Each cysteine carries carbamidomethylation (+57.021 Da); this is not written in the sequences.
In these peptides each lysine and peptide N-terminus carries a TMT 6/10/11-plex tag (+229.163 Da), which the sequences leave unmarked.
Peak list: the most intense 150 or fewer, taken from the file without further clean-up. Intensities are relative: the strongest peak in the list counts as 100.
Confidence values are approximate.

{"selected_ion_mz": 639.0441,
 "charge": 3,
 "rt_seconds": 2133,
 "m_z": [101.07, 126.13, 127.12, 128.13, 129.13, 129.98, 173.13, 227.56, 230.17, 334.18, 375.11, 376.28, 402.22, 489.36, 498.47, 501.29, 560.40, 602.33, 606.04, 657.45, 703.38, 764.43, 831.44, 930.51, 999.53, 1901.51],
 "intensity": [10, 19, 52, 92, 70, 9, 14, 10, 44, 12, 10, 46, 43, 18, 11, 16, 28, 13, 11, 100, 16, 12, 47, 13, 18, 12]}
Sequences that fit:
  GDVTTQVSLQPALK - 99%
PTMs: only the fixed ones
Formula: C79[13C]8H149N19[15N]2O26
Theoretical neutral mass: 1914.1192 Da
Explained intensity: 86%
Backbone bonds with an ion: 10 of 13
Taxon: Danio rerio
Order not shown by the fragments: G1-D2, S8-Q10
Fragment matches:
101.07 Imm-Q
126.13 reporter ion
127.12 reporter ion
128.13 reporter ion
129.13 reporter ion
230.17 intact tag
376.28 y1
402.22 b2
489.36 y2
501.29 b3
560.40 y3
602.33 b4
657.45 y4
703.38 b5
831.44 b6
930.51 b7
999.53 b8-H2O

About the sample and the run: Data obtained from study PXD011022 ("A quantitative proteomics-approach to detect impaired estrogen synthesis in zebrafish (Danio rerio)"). Biological source: Danio rerio. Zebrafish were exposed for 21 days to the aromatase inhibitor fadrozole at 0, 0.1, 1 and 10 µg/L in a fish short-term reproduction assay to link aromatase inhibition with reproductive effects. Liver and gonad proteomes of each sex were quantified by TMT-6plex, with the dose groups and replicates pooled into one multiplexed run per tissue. Conditions of this sample: material: testis; time: 21 days exposure. Proteolysis: trypsin. Run on Q Exactive.